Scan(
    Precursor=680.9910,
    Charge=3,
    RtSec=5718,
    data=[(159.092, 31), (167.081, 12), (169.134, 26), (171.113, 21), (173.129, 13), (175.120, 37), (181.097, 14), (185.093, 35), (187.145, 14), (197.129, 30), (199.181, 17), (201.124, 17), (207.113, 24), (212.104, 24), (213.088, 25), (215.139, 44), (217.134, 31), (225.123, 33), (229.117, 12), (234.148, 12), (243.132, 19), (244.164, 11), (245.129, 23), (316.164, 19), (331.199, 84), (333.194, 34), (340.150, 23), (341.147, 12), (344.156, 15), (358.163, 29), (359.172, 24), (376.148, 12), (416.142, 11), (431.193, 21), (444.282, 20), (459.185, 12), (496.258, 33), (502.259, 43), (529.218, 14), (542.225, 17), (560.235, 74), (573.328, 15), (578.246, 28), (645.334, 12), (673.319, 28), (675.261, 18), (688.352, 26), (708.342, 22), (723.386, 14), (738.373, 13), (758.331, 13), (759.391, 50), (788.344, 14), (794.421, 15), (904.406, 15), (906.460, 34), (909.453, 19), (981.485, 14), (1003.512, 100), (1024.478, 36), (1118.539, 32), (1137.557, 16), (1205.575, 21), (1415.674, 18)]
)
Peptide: DPYTTPTQLDDANIYWK, 0.99
Modifications: none
Molecular formula: C93H133N21O31
Theoretical neutral mass: 2039.9476 Da
Mass error: +1.7 ppm
Intensity explained: 28%
Neutral mass: 2039.951 Da
Residues whose order the peaks leave open: D1-P2, P6-Q8, N13-I14, W16-K17
Assigned peaks:
333.19: y2
496.26: y3
723.39: y5
794.42: y6
909.45: y7
1024.48: y8
1137.56: y9
213.09: b2
376.15: b3
578.25: b5
904.41: b8
316.16: y2-NH3
459.19: b4-H2O
560.24: b5-H2O
758.33: b7-H2O
185.09: a2
416.14: DDAN internal
159.09: imm W

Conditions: Species of origin: Bombyx mori. Sample details: material: whole animal; time: pupa, day 3 post-pupation; stage: pupa. Cleaved with trypsin. Instrument and fragmentation method: Orbitrap Exploris 480, HCD.